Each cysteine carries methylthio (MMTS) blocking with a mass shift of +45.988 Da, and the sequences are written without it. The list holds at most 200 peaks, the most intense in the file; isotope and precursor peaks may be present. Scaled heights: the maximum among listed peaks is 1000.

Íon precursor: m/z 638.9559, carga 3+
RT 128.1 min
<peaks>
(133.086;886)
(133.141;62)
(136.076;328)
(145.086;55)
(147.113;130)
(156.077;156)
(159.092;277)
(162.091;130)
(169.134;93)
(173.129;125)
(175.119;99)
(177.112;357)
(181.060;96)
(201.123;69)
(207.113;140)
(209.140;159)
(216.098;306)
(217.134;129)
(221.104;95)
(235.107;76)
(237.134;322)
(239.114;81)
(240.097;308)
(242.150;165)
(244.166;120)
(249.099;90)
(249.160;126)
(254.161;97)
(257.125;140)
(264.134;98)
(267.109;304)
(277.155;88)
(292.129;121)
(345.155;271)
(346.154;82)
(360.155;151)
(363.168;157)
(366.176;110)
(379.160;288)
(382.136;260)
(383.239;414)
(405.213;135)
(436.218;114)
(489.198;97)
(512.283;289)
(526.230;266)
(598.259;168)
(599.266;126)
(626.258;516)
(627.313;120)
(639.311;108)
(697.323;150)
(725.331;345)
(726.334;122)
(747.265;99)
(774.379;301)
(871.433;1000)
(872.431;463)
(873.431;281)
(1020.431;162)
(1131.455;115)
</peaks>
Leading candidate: FSQYLQQCPFDEHVK (prob. 0.99)
Modified residues: only the fixed ones | Formula: C86H123N21O25S2 | Calculated monoisotopic mass: 1913.8440 Da | Explained intensity: 53% | Backbone bonds with an ion: 10 of 14 | Protein: Albumin (ALB, P02769) | Location: 51-65 | Protein's organism: Bos taurus | Order taken from the database: F1-S2, L5-Q7, H13-V14
Annotated peaks:
136.076 imm Y
147.113 y1
207.113 a2
235.107 b2
345.155 b3-H2O
360.155 internal PFD
363.168 b3
366.176 internal EHV
379.160 internal SQY
382.136 internal DEH
383.239 y3
405.213 internal QYL
436.218 y7²⁺
489.198 internal PFDE
512.283 y4
526.230 b4
626.258 internal PFDEH
627.313 y5
725.331 internal PFDEHV
726.334 internal PFDEHV 13C
774.379 y6
871.433 y7
872.431 y7 13C
873.431 y7 13C2
1020.431 y8
1131.455 y9-NH3

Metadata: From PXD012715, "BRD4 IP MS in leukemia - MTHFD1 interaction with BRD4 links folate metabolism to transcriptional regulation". The sample under study is from Homo sapiens. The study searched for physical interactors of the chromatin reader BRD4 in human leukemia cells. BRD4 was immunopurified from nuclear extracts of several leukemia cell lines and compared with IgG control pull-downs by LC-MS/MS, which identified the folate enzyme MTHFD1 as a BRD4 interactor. Digestion enzyme: trypsin. The mass spectrometer used was Q Exactive, with HCD as the fragmentation method.